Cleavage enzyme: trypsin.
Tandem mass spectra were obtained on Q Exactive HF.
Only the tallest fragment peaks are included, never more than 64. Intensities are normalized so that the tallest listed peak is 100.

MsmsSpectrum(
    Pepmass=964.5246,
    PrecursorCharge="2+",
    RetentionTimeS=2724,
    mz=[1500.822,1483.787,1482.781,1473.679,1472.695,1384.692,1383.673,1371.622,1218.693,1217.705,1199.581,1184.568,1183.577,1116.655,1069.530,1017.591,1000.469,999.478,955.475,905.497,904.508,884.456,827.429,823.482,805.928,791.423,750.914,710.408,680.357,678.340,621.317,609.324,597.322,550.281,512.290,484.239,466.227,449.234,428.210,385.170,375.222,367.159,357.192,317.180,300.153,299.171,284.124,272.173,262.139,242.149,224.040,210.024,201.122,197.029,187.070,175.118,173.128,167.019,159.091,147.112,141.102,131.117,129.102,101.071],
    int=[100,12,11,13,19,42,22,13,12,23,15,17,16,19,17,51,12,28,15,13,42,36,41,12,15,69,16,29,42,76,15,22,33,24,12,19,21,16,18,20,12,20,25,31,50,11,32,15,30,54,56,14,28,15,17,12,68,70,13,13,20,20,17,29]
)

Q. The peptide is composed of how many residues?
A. Length: 20 residues.

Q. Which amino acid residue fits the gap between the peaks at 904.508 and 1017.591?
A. The distance between the peaks is 113.083, which fits the residue mass of leucine or isoleucine (L/I), 113.084.

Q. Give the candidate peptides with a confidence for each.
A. {"ADLQPGETVLIIGATGTSGK": "99%"}

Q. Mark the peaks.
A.
- 1500.822: y16+
- 678.340: y8+
- 791.423: y9+
- 242.149: internal-IGA
- 1017.591: y11+
- 300.153: b3+
- 904.508: y10+
- 597.322: internal-PGETVL
- 284.124: internal-PGE
- 101.071: imm(Q)
- 550.281: y6+
- 1217.705: y13+
- 385.170: internal-PGET
- 484.239: internal-PGETV
- 1116.655: y12+
- 428.210: b4+
- 187.070: b2+
- 129.102: y1-H2O+
- 449.234: y5+
- 750.914: y16++
- 621.317: y7+
- 147.112: y1+
- 1483.787: y16-NH3+

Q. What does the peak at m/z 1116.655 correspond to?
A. m/z 1116.655 represents y12+, namely the last 12 residues (VLIIGATGTSGK), charge 1+.

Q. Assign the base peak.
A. m/z 1500.822 is y16+: the last 16 residues (PGETVLIIGATGTSGK), charge 1+.